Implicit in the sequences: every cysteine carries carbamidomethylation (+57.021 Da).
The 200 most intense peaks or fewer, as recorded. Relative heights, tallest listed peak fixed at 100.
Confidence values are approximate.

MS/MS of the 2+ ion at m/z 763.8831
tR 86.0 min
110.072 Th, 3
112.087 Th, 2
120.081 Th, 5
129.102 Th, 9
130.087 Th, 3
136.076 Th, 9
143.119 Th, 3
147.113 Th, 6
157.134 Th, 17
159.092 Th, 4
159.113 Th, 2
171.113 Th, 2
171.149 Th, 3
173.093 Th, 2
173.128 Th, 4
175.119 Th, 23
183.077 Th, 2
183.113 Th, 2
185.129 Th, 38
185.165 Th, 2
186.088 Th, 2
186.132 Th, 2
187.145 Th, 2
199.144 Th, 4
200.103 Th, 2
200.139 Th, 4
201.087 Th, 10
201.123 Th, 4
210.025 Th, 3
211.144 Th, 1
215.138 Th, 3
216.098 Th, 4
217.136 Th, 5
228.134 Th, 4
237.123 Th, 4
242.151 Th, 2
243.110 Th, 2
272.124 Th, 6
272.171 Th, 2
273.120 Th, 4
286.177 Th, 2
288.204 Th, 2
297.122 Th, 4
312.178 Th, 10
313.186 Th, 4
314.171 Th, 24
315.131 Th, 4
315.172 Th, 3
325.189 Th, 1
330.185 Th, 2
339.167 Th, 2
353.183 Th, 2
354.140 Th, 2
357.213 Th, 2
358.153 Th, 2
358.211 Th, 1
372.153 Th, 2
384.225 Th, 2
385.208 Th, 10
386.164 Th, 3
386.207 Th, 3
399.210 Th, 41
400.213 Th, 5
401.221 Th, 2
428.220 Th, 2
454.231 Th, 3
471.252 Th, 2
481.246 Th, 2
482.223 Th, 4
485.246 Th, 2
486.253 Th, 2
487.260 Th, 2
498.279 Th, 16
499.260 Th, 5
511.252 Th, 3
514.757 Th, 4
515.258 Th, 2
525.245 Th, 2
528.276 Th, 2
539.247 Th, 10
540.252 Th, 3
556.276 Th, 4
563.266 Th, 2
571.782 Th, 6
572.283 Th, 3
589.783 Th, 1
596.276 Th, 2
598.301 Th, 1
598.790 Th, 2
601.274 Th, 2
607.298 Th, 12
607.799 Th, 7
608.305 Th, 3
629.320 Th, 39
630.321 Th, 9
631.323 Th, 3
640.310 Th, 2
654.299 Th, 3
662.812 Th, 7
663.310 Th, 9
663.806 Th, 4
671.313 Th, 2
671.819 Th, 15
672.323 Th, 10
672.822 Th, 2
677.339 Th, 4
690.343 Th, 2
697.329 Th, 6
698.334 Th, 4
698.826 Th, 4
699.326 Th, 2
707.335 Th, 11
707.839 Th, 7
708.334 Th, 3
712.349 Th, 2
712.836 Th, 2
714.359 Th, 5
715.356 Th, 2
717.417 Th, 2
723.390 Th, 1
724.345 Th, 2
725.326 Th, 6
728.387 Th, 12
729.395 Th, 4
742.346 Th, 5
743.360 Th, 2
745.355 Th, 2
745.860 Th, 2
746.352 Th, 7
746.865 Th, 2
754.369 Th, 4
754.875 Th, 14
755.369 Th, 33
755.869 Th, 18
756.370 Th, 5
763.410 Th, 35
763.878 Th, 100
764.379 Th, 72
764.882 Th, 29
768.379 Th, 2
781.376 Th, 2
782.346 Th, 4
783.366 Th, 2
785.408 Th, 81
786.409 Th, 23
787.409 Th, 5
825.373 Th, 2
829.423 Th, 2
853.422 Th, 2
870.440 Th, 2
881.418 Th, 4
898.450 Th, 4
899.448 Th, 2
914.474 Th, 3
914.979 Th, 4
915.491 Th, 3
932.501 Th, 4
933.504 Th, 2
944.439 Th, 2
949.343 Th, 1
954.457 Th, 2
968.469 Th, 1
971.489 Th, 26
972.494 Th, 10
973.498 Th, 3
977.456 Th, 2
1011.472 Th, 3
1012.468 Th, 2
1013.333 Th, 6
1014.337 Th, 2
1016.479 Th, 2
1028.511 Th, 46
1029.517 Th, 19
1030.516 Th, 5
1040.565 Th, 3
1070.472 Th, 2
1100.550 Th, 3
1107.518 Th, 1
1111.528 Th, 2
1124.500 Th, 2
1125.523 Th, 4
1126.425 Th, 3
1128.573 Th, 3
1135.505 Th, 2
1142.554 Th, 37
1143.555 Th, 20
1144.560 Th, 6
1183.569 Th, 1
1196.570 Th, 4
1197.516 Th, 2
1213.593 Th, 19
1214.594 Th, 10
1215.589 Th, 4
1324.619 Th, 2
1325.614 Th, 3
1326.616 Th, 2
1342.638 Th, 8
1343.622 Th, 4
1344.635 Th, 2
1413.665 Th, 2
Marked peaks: parent^2 (763.878), y7 (785.408), parent^2 M+1 (764.379), y9 (1028.511), y3 (399.210), y5 (629.320), b2 (185.129), y10 (1142.554), parent-17^2 (755.369), parent^2 M+2 (764.882), y8 (971.489), b3 (314.171), y1 (175.119), y7 M+1 (786.409), y10 M+1 (1143.555), y9 M+1 (1029.517), y11 (1213.593), parent-17^2 M+1 (755.869), a2 (157.134), y4 (498.279), y12^2 (671.819), parent-18^2 (754.875), y6 (728.387), y11^2 (607.298), y13^2 (707.335), y11 M+1 (1214.594), y12^2 M+1 (672.323), y2 (312.178), y8 M+1 (972.494), internal AQ(deam) (201.087), b4 (385.208), b6-17 (539.247), y12-17^2 (663.310), y5 M+1 (630.321), y12 (1342.638), y13^2 M+1 (707.839), y12-18^2 (662.812), y11^2 M+1 (607.799), internal AQ(deam)A (272.124), y10^2 (571.782), b7-17 (725.326), y10 M+2 (1144.560), b7 (742.346), y7 M+2 (787.409), parent-17^2 M+2 (756.370), y3 M+1 (400.213), a7 (714.359), y9 M+2 (1030.516), y10-17 (1125.523), b6 (556.276), y12-17^2 M+1 (663.806), internal Q(deam)AN (315.131), y11 M+2 (1215.589), y13-17^2 (698.826), b5-17 (482.223), y6 M+1 (729.395), b9-17 (881.418), y11-17 (1196.570), imm(W) (159.092), b9 (898.450), b8-17 (782.346), y9^2 (514.757), y5 M+2 (631.323), b3 M+1 (315.172), imm(H) (110.072), y10^2 M+1 (572.283), b6-17 M+1 (540.252), y8 M+2 (973.498), b10-18 (1011.472), y11^2 M+2 (608.305), y12-17 (1325.614), y11-17^2 (598.790), internal VMV (330.185), internal NGW (358.153), y13-17^2 M+1 (699.326), internal Q(deam)ANG (372.153), b7-18 (724.345), b10-18 M+1 (1012.468), y8-17 (954.457), y7-17 (768.379), y8^2 (486.253), a3 (286.177), a4 (357.213), b5-18 (481.246), y12-18 (1324.619), y12^2 M+2 (672.822), internal AQ(deam)-28 (173.093), b2 M+1 (186.132), a7 M+1 (715.356), internal ANG (243.110), internal AN (186.088), y9^2 M+1 (515.258), y12-17 M+1 (1326.616), imm(R-17) (112.087), b9 M+1 (899.448), y13 (1413.665), y10-17^2 (563.266), a6 (528.276), b11-17 (1111.528), y11-18^2 (598.301)
Putative IDs: {"LAQ(deam)ANGWGVMVSHR": 0.99}
Mods: deamidation on Q3; Elemental formula: C66H103N21O19S; Monoisotopic mass: 1525.7460 Da; Matched intensity: 78%; Bonds covered: 13 of 13; From protein: Alpha-enolase (ENO1, P06733); Taxon: Homo sapiens; Residues whose order the peaks leave open: none

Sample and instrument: This one is from Homo sapiens. Sample conditions: material: glioblastoma cell line cells. Method used for fragmentation: HCD.